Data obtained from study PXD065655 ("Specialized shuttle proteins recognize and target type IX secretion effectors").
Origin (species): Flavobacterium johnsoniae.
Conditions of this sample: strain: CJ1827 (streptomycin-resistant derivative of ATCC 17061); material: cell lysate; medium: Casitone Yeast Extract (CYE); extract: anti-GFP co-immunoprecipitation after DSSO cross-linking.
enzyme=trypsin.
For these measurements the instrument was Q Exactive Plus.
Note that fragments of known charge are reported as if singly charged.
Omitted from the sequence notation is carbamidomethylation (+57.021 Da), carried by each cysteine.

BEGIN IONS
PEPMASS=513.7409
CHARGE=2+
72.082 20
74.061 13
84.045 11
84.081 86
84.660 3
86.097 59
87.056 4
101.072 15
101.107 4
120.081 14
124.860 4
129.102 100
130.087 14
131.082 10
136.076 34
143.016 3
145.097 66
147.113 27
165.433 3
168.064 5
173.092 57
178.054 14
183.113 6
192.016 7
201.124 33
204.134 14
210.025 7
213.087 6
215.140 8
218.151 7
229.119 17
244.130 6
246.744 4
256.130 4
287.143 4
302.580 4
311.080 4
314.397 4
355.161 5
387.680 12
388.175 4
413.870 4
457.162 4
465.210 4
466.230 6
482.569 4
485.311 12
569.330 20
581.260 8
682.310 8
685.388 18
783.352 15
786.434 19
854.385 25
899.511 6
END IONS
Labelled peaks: y1 +K = 147.113, y2 +G = 204.134, y4 +FD = 466.230, y5 +D = 581.260, y6 +T = 682.310, y7 +T = 783.352, y8 +A = 854.385, b2 +TA = 173.092, b3 +A = 244.130, y1-H2O = 129.102, y1-NH3 = 130.087, a1 = 74.061, a2 = 145.097, imm(K-NH3) = 84.081, imm(K) = 101.107, imm(F) = 120.081
Peptide call: TAATTDFDGK
Posterior probability: 99%
Elemental formula: C43H67N11O18; Calculated monoisotopic mass: 1025.4666 Da; Share of listed intensity explained: 53%; Bond coverage: 7 of 9; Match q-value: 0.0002; Order taken from the database: T1-A2, F7-D8